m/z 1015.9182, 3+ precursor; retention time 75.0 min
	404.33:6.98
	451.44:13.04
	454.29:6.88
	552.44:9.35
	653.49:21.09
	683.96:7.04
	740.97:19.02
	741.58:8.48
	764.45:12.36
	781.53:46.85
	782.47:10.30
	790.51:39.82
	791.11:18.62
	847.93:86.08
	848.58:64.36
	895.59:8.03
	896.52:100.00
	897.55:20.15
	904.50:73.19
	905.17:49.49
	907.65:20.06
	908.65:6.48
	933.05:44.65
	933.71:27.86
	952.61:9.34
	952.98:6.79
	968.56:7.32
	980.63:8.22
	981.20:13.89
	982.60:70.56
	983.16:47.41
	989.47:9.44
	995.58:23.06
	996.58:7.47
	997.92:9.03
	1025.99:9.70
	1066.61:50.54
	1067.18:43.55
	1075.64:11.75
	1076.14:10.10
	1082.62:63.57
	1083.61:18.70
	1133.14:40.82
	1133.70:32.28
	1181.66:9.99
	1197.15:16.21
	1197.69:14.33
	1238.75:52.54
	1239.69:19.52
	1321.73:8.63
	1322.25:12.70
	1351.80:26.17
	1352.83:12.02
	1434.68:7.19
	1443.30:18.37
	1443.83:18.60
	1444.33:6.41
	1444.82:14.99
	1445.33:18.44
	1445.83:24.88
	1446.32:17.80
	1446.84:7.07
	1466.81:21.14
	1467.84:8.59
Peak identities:
mz,ion
451.44,y(1) +K(+304.21)
552.44,y(2) +T
653.49,y(3) +T
781.53,y(4) +Q
896.52,y(5) +D
995.58,y(6) +V
1082.62,y(7) +S
1181.66,y(8) +V
1238.75,y(9) +G
1351.80,y(10) +I
1466.81,y(11) +D
1321.73,y(19)++
404.33,b(1) +(+304.21)-V
907.65,b(3) +AK(+304.21)
454.29,b(3)++
683.96,b(7)++
740.97,b(8)++ +N
790.51,b(9)++ +V
847.93,b(10)++ +D
904.50,b(11)++ +I
933.05,b(12)++ +G
982.60,b(13)++ +V
1025.99,b(14)++ +S
1075.64,b(15)++ +V
1133.14,b(16)++ +D
1197.15,b(17)++ +Q
764.45,y(4)-NH3
895.59,b(11)-H2O++
1066.61,b(15)-H2O++
782.47,y(4) isotope
908.65,b(3) isotope
996.58,y(6) isotope
1083.61,y(7) isotope
1239.69,y(9) isotope
1352.83,y(10) isotope
1467.84,y(11) isotope
Putative peptide: (+304.21)-VAK(+304.21)PTFNNVDIGVSVDQTTK(+304.21)
Confidence: secure
PTMs: a TMTpro tag on the N-terminus, a TMTpro tag on K3 and a TMTpro tag on K20
Precursor mass error: -0.0 ppm
Explained intensity: 65%
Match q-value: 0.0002
Protein match: Cholesterol esterase (KY5_5546, A0A291QGF0)
Taxon: Streptomyces formicae
Observed mass: 3044.733 Da
Stretches of unproven order: A2-K3, P4-N7

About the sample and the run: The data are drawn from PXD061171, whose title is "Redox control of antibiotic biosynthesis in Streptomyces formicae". Source species: Streptomyces formicae. Conditions of this sample: material: whole-cell biomass; medium: SFM agar; time: 5 days growth. Protein digestion was performed with trypsin. Tandem mass spectra were obtained on Orbitrap Eclipse by means of CID fragmentation. The fragment scans are low resolution (about ±0.5 m/z).